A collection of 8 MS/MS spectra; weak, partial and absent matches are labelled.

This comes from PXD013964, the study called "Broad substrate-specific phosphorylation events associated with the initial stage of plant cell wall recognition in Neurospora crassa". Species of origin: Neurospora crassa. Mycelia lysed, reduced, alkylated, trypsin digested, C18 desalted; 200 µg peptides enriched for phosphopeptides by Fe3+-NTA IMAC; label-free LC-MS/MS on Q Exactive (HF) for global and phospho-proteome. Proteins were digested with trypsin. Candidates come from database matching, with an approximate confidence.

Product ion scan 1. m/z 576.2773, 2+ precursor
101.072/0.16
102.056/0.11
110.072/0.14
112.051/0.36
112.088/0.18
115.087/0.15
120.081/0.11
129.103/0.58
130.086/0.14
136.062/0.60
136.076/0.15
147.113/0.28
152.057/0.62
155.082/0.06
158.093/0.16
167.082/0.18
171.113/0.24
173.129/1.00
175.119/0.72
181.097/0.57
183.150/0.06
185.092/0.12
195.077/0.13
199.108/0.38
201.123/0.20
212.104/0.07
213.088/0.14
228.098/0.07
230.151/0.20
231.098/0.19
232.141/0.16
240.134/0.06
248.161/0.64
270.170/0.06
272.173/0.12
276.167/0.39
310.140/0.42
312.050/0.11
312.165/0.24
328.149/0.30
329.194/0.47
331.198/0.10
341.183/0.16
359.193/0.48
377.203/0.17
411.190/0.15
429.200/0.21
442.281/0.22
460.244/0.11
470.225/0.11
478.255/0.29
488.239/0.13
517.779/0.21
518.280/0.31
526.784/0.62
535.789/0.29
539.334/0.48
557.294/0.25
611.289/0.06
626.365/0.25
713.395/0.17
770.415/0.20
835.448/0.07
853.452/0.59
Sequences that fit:
  TVT[Phospho]GSSPLPGR, probability 0.99
Explained intensity: 33%
Labelled peaks:
101.072/0.16 n/a
102.056/0.11 n/a
110.072/0.14 n/a
112.051/0.36 n/a
112.088/0.18 imm(R-NH3)
115.087/0.15 n/a
120.081/0.11 n/a
129.103/0.58 n/a
130.086/0.14 n/a
136.062/0.60 n/a
136.076/0.15 n/a
147.113/0.28 n/a
152.057/0.62 n/a
155.082/0.06 n/a
158.093/0.16 y1-NH3
167.082/0.18 n/a
171.113/0.24 n/a
173.129/1.00 a2
175.119/0.72 y1
181.097/0.57 n/a
183.150/0.06 n/a
185.092/0.12 n/a
195.077/0.13 n/a
199.108/0.38 n/a
201.123/0.20 b2
212.104/0.07 n/a
213.088/0.14 n/a
228.098/0.07 n/a
230.151/0.20 n/a
231.098/0.19 n/a
232.141/0.16 y2
240.134/0.06 n/a
248.161/0.64 n/a
270.170/0.06 y5++
272.173/0.12 n/a
276.167/0.39 n/a
310.140/0.42 n/a
312.050/0.11 n/a
312.165/0.24 y3-NH3
328.149/0.30 n/a
329.194/0.47 y3
331.198/0.10 n/a
341.183/0.16 b4-H3PO4
359.193/0.48 n/a
377.203/0.17 y8-NH3++
411.190/0.15 n/a
429.200/0.21 n/a
442.281/0.22 y4
460.244/0.11 n/a
470.225/0.11 n/a
478.255/0.29 n/a
488.239/0.13 n/a
517.779/0.21 n/a
518.280/0.31 n/a
526.784/0.62 n/a
535.789/0.29 n/a
539.334/0.48 y5
557.294/0.25 n/a
611.289/0.06 n/a
626.365/0.25 y6
713.395/0.17 y7
770.415/0.20 y8
835.448/0.07 n/a
853.452/0.59 y9-H3PO4

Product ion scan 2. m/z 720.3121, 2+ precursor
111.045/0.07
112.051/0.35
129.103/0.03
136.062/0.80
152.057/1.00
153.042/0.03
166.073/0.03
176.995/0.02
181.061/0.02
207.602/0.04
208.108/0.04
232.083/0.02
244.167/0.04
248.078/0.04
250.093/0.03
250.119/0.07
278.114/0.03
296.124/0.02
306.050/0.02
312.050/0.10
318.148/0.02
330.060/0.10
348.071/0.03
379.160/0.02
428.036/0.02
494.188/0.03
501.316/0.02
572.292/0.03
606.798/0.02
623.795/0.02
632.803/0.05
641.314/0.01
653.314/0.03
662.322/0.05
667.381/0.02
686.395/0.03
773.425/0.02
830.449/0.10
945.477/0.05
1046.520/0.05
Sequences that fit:
  [Acetyl]-SS[Phospho]PTDGSGQTRPK, probability 0.75
  [Acetyl]-S[Phospho]SPTDGSGQTRPK, probability 0.15
The site of the modification is ambiguous.
Labelled peaks (best match):
111.045/0.07 n/a
112.051/0.35 n/a
129.103/0.03 y1-H2O
136.062/0.80 n/a
152.057/1.00 n/a
153.042/0.03 n/a
166.073/0.03 n/a
176.995/0.02 n/a
181.061/0.02 n/a
207.602/0.04 n/a
208.108/0.04 n/a
232.083/0.02 n/a
244.167/0.04 y2
248.078/0.04 n/a
250.093/0.03 n/a
250.119/0.07 n/a
278.114/0.03 n/a
296.124/0.02 b3-H3PO4
306.050/0.02 n/a
312.050/0.10 n/a
318.148/0.02 n/a
330.060/0.10 n/a
348.071/0.03 n/a
379.160/0.02 n/a
428.036/0.02 n/a
494.188/0.03 n/a
501.316/0.02 y4
572.292/0.03 y11++
606.798/0.02 y12-H3PO4++
623.795/0.02 n/a
632.803/0.05 n/a
641.314/0.01 n/a
653.314/0.03 n/a
662.322/0.05 n/a
667.381/0.02 n/a
686.395/0.03 y6
773.425/0.02 y7
830.449/0.10 y8
945.477/0.05 y9
1046.520/0.05 y10

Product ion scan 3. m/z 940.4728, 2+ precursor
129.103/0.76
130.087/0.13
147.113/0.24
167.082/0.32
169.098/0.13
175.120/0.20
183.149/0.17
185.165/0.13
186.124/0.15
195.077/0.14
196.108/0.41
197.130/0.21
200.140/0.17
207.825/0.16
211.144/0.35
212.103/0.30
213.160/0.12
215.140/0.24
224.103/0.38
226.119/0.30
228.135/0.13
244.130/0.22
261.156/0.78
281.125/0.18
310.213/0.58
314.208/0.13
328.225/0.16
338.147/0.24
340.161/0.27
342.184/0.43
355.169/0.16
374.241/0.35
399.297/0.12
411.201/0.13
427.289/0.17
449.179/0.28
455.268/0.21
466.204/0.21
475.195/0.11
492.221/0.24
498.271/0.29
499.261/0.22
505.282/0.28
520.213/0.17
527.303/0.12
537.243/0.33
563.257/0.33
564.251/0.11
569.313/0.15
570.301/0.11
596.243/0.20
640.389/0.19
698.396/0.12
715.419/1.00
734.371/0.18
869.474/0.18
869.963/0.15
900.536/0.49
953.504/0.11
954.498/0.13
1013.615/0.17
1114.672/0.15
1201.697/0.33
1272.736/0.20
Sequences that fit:
  TS[Phospho]PNQASTIGKPLMINK, probability 0.80
  T[Phospho]SPNQASTIGKPLMINK, probability 0.20
The site of the modification is ambiguous.
Labelled peaks (best match):
129.103/0.76 y1-H2O
130.087/0.13 y1-NH3
147.113/0.24 y1
167.082/0.32 n/a
169.098/0.13 n/a
175.120/0.20 n/a
183.149/0.17 n/a
185.165/0.13 n/a
186.124/0.15 n/a
195.077/0.14 n/a
196.108/0.41 n/a
197.130/0.21 n/a
200.140/0.17 n/a
207.825/0.16 n/a
211.144/0.35 n/a
212.103/0.30 n/a
213.160/0.12 n/a
215.140/0.24 n/a
224.103/0.38 n/a
226.119/0.30 n/a
228.135/0.13 n/a
244.130/0.22 y2-NH3
261.156/0.78 y2
281.125/0.18 n/a
310.213/0.58 n/a
314.208/0.13 n/a
328.225/0.16 n/a
338.147/0.24 n/a
340.161/0.27 internal PNQ
342.184/0.43 internal PLM
355.169/0.16 n/a
374.241/0.35 y3
399.297/0.12 n/a
411.201/0.13 internal PNQA
427.289/0.17 n/a
449.179/0.28 n/a
455.268/0.21 internal PLMI
466.204/0.21 n/a
475.195/0.11 n/a
492.221/0.24 n/a
498.271/0.29 n/a
499.261/0.22 n/a
505.282/0.28 y4
520.213/0.17 n/a
527.303/0.12 n/a
537.243/0.33 n/a
563.257/0.33 n/a
564.251/0.11 n/a
569.313/0.15 internal PLMIN
570.301/0.11 n/a
596.243/0.20 n/a
640.389/0.19 n/a
698.396/0.12 y6-NH3
715.419/1.00 y6
734.371/0.18 n/a
869.474/0.18 n/a
869.963/0.15 n/a
900.536/0.49 y8
953.504/0.11 n/a
954.498/0.13 n/a
1013.615/0.17 y9
1114.672/0.15 y10
1201.697/0.33 y11
1272.736/0.20 y12

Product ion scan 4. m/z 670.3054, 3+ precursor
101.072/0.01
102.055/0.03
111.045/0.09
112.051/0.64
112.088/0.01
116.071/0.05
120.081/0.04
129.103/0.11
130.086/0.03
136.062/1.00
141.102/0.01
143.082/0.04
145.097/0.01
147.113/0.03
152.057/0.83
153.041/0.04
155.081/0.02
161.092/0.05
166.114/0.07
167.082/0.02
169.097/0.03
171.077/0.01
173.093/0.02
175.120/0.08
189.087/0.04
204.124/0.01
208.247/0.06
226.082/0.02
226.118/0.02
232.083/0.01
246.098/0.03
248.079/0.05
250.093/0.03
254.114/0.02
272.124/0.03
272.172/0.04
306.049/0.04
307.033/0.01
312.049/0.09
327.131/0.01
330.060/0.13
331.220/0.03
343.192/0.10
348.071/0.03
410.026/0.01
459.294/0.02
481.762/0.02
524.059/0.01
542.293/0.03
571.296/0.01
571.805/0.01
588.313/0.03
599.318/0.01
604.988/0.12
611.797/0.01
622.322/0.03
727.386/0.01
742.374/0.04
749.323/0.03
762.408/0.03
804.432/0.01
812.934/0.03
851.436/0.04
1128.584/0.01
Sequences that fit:
  STT[Phospho]AARPPSPPT[Phospho]PAADRR, probability 0.40
  STTAARPPS[Phospho]PPT[Phospho]PAADRR, probability 0.35
  S[Phospho]TTAARPPSPPT[Phospho]PAADRR, probability 0.10
  ST[Phospho]TAARPPSPPT[Phospho]PAADRR, probability 0.05
The site of the modification is ambiguous.
Labelled peaks (best match):
101.072/0.01 n/a
102.055/0.03 n/a
111.045/0.09 n/a
112.051/0.64 n/a
112.088/0.01 imm(R-NH3)
116.071/0.05 n/a
120.081/0.04 n/a
129.103/0.11 n/a
130.086/0.03 n/a
136.062/1.00 n/a
141.102/0.01 n/a
143.082/0.04 n/a
145.097/0.01 n/a
147.113/0.03 n/a
152.057/0.83 n/a
153.041/0.04 n/a
155.081/0.02 n/a
161.092/0.05 a2
166.114/0.07 y2++
167.082/0.02 n/a
169.097/0.03 n/a
171.077/0.01 b2-H2O
173.093/0.02 n/a
175.120/0.08 y1
189.087/0.04 b2
204.124/0.01 n/a
208.247/0.06 n/a
226.082/0.02 n/a
226.118/0.02 n/a
232.083/0.01 n/a
246.098/0.03 n/a
248.079/0.05 n/a
250.093/0.03 n/a
254.114/0.02 n/a
272.124/0.03 b3-H3PO4
272.172/0.04 n/a
306.049/0.04 n/a
307.033/0.01 n/a
312.049/0.09 n/a
327.131/0.01 n/a
330.060/0.13 n/a
331.220/0.03 y2
343.192/0.10 y6++
348.071/0.03 n/a
410.026/0.01 n/a
459.294/0.02 n/a
481.762/0.02 y9-H3PO4++
524.059/0.01 n/a
542.293/0.03 n/a
571.296/0.01 y5-NH3
571.805/0.01 n/a
588.313/0.03 n/a
599.318/0.01 n/a
604.988/0.12 n/a
611.797/0.01 n/a
622.322/0.03 n/a
727.386/0.01 n/a
742.374/0.04 n/a
749.323/0.03 n/a
762.408/0.03 n/a
804.432/0.01 n/a
812.934/0.03 n/a
851.436/0.04 b9-H3PO4
1128.584/0.01 n/a

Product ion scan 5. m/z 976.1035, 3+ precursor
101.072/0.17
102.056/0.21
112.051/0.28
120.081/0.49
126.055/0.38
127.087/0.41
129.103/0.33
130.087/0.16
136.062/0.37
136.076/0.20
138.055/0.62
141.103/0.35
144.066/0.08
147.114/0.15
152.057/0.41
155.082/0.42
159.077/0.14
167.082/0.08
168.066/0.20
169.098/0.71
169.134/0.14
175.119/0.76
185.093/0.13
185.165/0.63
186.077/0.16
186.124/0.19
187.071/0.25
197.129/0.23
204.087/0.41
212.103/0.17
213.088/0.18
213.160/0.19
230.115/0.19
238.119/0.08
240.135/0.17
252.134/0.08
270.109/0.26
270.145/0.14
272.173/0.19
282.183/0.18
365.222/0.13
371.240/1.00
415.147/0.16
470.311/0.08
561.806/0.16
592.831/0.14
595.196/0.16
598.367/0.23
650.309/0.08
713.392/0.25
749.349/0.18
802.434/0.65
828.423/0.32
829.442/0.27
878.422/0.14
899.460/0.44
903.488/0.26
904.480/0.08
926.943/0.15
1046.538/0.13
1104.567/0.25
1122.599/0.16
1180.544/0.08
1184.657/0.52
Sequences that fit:
  LVPDSDSDSDSDADAT[Phospho]APALTPATEKEK, probability 0.25
  LVPDSDSDSDS[Phospho]DADATAPALTPATEKEK, probability 0.25
  LVPDSDS[Phospho]DSDSDADATAPALTPATEKEK, probability 0.05
The site of the modification is ambiguous.
Labelled peaks (best match):
101.072/0.17 n/a
102.056/0.21 imm(E)
112.051/0.28 n/a
120.081/0.49 n/a
126.055/0.38 n/a
127.087/0.41 n/a
129.103/0.33 y1-H2O
130.087/0.16 y1-NH3
136.062/0.37 n/a
136.076/0.20 n/a
138.055/0.62 n/a
141.103/0.35 n/a
144.066/0.08 n/a
147.114/0.15 y1
152.057/0.41 n/a
155.082/0.42 n/a
159.077/0.14 n/a
167.082/0.08 n/a
168.066/0.20 n/a
169.098/0.71 n/a
169.134/0.14 n/a
175.119/0.76 n/a
185.093/0.13 n/a
185.165/0.63 a2
186.077/0.16 n/a
186.124/0.19 n/a
187.071/0.25 n/a
197.129/0.23 n/a
204.087/0.41 n/a
212.103/0.17 n/a
213.088/0.18 n/a
213.160/0.19 b2
230.115/0.19 n/a
238.119/0.08 n/a
240.135/0.17 n/a
252.134/0.08 n/a
270.109/0.26 n/a
270.145/0.14 n/a
272.173/0.19 n/a
282.183/0.18 n/a
365.222/0.13 n/a
371.240/1.00 n/a
415.147/0.16 n/a
470.311/0.08 n/a
561.806/0.16 n/a
592.831/0.14 y11++
595.196/0.16 n/a
598.367/0.23 n/a
650.309/0.08 n/a
713.392/0.25 n/a
749.349/0.18 n/a
802.434/0.65 y7
828.423/0.32 n/a
829.442/0.27 n/a
878.422/0.14 n/a
899.460/0.44 y18-H3PO4++
903.488/0.26 y8
904.480/0.08 n/a
926.943/0.15 n/a
1046.538/0.13 n/a
1104.567/0.25 n/a
1122.599/0.16 n/a
1180.544/0.08 n/a
1184.657/0.52 y11

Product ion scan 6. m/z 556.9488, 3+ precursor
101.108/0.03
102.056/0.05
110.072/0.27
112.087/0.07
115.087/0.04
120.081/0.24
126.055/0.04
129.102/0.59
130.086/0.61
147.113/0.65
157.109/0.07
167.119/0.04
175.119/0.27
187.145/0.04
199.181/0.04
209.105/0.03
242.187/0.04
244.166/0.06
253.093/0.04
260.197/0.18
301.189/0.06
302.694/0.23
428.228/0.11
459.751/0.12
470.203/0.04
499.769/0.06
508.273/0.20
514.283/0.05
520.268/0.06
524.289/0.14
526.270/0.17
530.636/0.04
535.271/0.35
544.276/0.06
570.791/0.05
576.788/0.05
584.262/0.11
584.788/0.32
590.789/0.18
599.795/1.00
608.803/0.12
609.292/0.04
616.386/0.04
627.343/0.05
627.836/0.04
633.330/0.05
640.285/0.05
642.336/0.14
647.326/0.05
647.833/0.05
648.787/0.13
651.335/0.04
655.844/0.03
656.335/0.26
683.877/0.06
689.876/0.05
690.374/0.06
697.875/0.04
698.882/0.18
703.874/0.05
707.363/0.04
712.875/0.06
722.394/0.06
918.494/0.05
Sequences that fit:
  RTS[Phospho]TQERLDEILK, probability 0.45
  RT[Phospho]STQERLDEILK, probability 0.30
  RTST[Phospho]QERLDEILK, probability 0.25
The site of the modification is ambiguous.
Labelled peaks (best match):
101.108/0.03 imm(K)
102.056/0.05 imm(E)
110.072/0.27 n/a
112.087/0.07 imm(R-NH3)
115.087/0.04 n/a
120.081/0.24 n/a
126.055/0.04 n/a
129.102/0.59 y1-H2O
130.086/0.61 y1-NH3
147.113/0.65 y1
157.109/0.07 n/a
167.119/0.04 n/a
175.119/0.27 n/a
187.145/0.04 y3++
199.181/0.04 n/a
209.105/0.03 n/a
242.187/0.04 y2-H2O
244.166/0.06 n/a
253.093/0.04 n/a
260.197/0.18 y2
301.189/0.06 n/a
302.694/0.23 n/a
428.228/0.11 b4-H3PO4
459.751/0.12 n/a
470.203/0.04 b7++
499.769/0.06 n/a
508.273/0.20 n/a
514.283/0.05 n/a
520.268/0.06 n/a
524.289/0.14 precursor-H3PO4+++
526.270/0.17 n/a
530.636/0.04 n/a
535.271/0.35 b9-H3PO4++
544.276/0.06 n/a
570.791/0.05 n/a
576.788/0.05 n/a
584.262/0.11 b9++
584.788/0.32 n/a
590.789/0.18 n/a
599.795/1.00 b10-H3PO4++
608.803/0.12 n/a
609.292/0.04 n/a
616.386/0.04 n/a
627.343/0.05 n/a
627.836/0.04 n/a
633.330/0.05 n/a
640.285/0.05 n/a
642.336/0.14 n/a
647.326/0.05 n/a
647.833/0.05 n/a
648.787/0.13 b10++
651.335/0.04 n/a
655.844/0.03 n/a
656.335/0.26 b11-H3PO4++
683.877/0.06 n/a
689.876/0.05 n/a
690.374/0.06 n/a
697.875/0.04 n/a
698.882/0.18 n/a
703.874/0.05 n/a
707.363/0.04 n/a
712.875/0.06 b12-H3PO4++
722.394/0.06 n/a
918.494/0.05 n/a

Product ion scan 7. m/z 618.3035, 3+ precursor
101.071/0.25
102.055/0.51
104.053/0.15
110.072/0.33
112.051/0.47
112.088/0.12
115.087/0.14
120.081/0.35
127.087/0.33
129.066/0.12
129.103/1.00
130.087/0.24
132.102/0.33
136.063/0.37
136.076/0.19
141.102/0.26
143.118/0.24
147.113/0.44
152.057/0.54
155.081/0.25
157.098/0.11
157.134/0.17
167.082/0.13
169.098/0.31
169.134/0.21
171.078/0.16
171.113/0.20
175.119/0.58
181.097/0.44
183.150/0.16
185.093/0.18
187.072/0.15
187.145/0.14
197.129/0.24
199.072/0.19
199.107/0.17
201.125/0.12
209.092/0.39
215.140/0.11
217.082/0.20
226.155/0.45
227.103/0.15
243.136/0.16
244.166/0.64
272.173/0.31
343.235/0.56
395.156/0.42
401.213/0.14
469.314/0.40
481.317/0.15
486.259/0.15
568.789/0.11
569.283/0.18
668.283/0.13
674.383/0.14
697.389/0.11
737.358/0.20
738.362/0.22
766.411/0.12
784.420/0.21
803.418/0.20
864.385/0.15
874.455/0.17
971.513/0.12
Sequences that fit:
  KALS[Phospho]VSESPAEETTPVK, probability 0.55
  KALSVS[Phospho]ESPAEETTPVK, probability 0.25
  KALSVSES[Phospho]PAEETTPVK, probability 0.15
The site of the modification is ambiguous.
Labelled peaks (best match):
101.071/0.25 n/a
102.055/0.51 imm(E)
104.053/0.15 n/a
110.072/0.33 n/a
112.051/0.47 n/a
112.088/0.12 n/a
115.087/0.14 n/a
120.081/0.35 n/a
127.087/0.33 n/a
129.066/0.12 n/a
129.103/1.00 y1-H2O
130.087/0.24 y1-NH3
132.102/0.33 n/a
136.063/0.37 n/a
136.076/0.19 n/a
141.102/0.26 n/a
143.118/0.24 n/a
147.113/0.44 y1
152.057/0.54 n/a
155.081/0.25 n/a
157.098/0.11 n/a
157.134/0.17 n/a
167.082/0.13 n/a
169.098/0.31 n/a
169.134/0.21 n/a
171.078/0.16 n/a
171.113/0.20 n/a
175.119/0.58 n/a
181.097/0.44 n/a
183.150/0.16 n/a
185.093/0.18 n/a
187.072/0.15 n/a
187.145/0.14 n/a
197.129/0.24 n/a
199.072/0.19 n/a
199.107/0.17 n/a
201.125/0.12 n/a
209.092/0.39 n/a
215.140/0.11 n/a
217.082/0.20 n/a
226.155/0.45 n/a
227.103/0.15 n/a
243.136/0.16 n/a
244.166/0.64 n/a
272.173/0.31 n/a
343.235/0.56 y3
395.156/0.42 n/a
401.213/0.14 n/a
469.314/0.40 n/a
481.317/0.15 b5-H3PO4
486.259/0.15 y9++
568.789/0.11 n/a
569.283/0.18 n/a
668.283/0.13 n/a
674.383/0.14 y6
697.389/0.11 b7-H3PO4
737.358/0.20 n/a
738.362/0.22 n/a
766.411/0.12 n/a
784.420/0.21 b8-H3PO4
803.418/0.20 y7
864.385/0.15 b8-H2O
874.455/0.17 y8
971.513/0.12 y9

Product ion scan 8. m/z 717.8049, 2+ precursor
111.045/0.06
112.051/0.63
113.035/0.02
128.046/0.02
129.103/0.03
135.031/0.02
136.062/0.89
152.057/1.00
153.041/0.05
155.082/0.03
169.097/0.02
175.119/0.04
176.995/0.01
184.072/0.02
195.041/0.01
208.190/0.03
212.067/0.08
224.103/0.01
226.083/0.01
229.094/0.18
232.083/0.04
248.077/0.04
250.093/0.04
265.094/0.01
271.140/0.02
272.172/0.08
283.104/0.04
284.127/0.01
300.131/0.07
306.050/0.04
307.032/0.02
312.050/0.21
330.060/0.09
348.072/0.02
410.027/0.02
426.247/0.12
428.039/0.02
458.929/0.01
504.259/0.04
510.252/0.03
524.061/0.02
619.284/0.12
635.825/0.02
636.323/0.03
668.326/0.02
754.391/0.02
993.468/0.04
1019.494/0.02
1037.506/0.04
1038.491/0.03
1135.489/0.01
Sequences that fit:
  NNAPGEGTTS[Phospho]PGPR, probability 0.65
  NNAPGEGTT[Phospho]SPGPR, probability 0.10
  NNAPGEGT[Phospho]TSPGPR, probability 0.10
The site of the modification is ambiguous.
Labelled peaks (best match):
111.045/0.06 n/a
112.051/0.63 n/a
113.035/0.02 n/a
128.046/0.02 n/a
129.103/0.03 n/a
135.031/0.02 n/a
136.062/0.89 n/a
152.057/1.00 n/a
153.041/0.05 n/a
155.082/0.03 n/a
169.097/0.02 n/a
175.119/0.04 y1
176.995/0.01 n/a
184.072/0.02 n/a
195.041/0.01 n/a
208.190/0.03 n/a
212.067/0.08 b2-NH3
224.103/0.01 n/a
226.083/0.01 n/a
229.094/0.18 b2
232.083/0.04 n/a
248.077/0.04 n/a
250.093/0.04 n/a
265.094/0.01 n/a
271.140/0.02 n/a
272.172/0.08 y2
283.104/0.04 b3-NH3
284.127/0.01 n/a
300.131/0.07 b3
306.050/0.04 n/a
307.032/0.02 n/a
312.050/0.21 n/a
330.060/0.09 n/a
348.072/0.02 n/a
410.027/0.02 n/a
426.247/0.12 y4
428.039/0.02 n/a
458.929/0.01 n/a
504.259/0.04 n/a
510.252/0.03 n/a
524.061/0.02 n/a
619.284/0.12 n/a
635.825/0.02 n/a
636.323/0.03 n/a
668.326/0.02 n/a
754.391/0.02 y8-H3PO4
993.468/0.04 n/a
1019.494/0.02 n/a
1037.506/0.04 y11-H3PO4
1038.491/0.03 n/a
1135.489/0.01 y11